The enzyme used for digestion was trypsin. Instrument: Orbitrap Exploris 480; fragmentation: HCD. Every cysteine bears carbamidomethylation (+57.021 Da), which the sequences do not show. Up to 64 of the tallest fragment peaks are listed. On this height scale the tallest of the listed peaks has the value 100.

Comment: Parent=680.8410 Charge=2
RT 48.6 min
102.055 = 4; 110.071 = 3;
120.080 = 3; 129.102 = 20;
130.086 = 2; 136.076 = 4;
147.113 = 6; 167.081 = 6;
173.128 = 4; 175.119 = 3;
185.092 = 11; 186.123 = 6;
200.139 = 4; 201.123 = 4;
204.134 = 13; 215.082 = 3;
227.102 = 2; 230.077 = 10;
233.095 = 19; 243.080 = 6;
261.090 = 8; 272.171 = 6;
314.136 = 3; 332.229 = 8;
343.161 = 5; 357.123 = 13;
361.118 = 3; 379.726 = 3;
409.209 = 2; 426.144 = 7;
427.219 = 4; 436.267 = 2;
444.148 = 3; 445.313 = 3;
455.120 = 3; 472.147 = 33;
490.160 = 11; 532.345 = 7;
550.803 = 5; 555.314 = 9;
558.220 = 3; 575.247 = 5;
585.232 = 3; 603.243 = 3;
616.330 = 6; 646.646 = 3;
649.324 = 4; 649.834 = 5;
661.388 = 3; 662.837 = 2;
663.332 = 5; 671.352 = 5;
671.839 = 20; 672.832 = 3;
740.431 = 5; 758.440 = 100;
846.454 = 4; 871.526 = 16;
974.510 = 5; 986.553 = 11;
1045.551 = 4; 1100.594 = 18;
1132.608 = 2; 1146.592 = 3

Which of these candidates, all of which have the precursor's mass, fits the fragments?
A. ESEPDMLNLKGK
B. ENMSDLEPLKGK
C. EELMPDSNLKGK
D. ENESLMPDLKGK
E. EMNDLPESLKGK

Final answer: E, EMNDLPESLKGK. Matched b and y ions by option: 5 for A, 6 for B, 5 for C, 5 for D and 16 for E.

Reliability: very high, 99%
Marked peaks: 758.44 y7; 472.15 b4-H2O; 671.84 p-H2O²⁺; 129.10 y1-H2O; 233.10 a2; 1100.59 y10; 871.53 y8; 204.13 y2; 357.12 b3-H2O; 490.16 b4; 986.55 y9; 230.08 internal ND; 555.31 internal PESLK; 261.09 b2; 332.23 y3; 532.35 y5; 147.11 y1; 243.08 b2-H2O; 186.12 y2-H2O; 575.25 a5; 343.16 internal NDL; 550.80 y10²⁺; 740.43 y7-H2O; 427.22 internal LPES; 173.13 internal SL-CO; 102.06 a1; 201.12 internal SL; 361.12 internal MND; 379.73 y7²⁺; 603.24 b5; 661.39 y6; 585.23 b5-H2O; 314.14 internal PES; 445.31 y4; 227.10 internal PE; 130.09 y1-NH3; 436.27 y8²⁺